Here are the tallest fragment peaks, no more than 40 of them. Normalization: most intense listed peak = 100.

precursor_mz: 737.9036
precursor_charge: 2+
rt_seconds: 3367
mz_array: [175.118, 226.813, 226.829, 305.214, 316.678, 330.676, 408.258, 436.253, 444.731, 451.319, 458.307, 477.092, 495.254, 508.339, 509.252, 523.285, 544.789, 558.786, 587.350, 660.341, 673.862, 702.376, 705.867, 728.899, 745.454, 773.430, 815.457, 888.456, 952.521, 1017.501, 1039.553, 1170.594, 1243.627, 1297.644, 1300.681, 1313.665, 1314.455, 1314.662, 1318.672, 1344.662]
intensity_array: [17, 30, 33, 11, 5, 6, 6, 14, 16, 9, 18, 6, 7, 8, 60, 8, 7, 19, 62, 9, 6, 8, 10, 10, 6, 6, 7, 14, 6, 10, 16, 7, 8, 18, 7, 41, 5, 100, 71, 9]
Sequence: (tmtpro)-MSHLDEVIAR, probability 99%
Mods: a TMTpro tag on the N-terminus
Elemental formula: C57[13C]7H108N16[15N]2O19S
Precursor mass error: -0.5 ppm
Matched intensity: 45%
Bonds covered: 8 of 9
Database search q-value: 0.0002
Residues whose order the peaks leave open: I8-A9
Ion assignments: 175.118 y1, 458.307 y4, 587.350 y5, 702.376 y6, 815.457 y7, 952.521 y8, 1039.553 y9, 436.253 b1, 523.285 b2, 660.341 b3, 773.430 b4, 888.456 b5, 444.731 b5²⁺, 1017.501 b6, 509.252 b6²⁺, 558.786 b7²⁺, 1300.681 b9, 408.258 a1, 728.899 precursor-H2O²⁺, 305.214 tag ion

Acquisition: Proteins were subjected to digestion with trypsin. Data acquired on Orbitrap Fusion Lumos.